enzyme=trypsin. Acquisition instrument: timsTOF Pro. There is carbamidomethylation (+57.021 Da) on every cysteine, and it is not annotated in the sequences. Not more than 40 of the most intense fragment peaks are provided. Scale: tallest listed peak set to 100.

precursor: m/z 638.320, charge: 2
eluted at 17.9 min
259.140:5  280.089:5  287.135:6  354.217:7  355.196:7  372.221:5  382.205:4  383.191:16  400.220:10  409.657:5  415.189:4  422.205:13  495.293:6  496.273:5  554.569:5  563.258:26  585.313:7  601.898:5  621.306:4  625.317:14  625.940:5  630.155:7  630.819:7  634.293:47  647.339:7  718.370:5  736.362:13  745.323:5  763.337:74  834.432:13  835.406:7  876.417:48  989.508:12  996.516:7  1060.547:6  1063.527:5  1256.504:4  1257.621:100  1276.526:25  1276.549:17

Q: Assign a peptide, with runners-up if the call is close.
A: {"QSALLEAMQER": "99%"}

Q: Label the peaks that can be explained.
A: 259.140 = a3 | 287.135 = b3 | 372.221 = a4 | 382.205 = b4-18 | 383.191 = b4-17 | 400.220 = b4 | 415.189 = y3-17 | 495.293 = b5-18 | 496.273 = b5-17 | 563.258 = y4 | 625.317 = b6-17 | 634.293 = y5 | 745.323 = y6-18 | 763.337 = y6 | 876.417 = y7 | 989.508 = y8 | 1060.547 = y9

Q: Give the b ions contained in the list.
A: b3 and b4.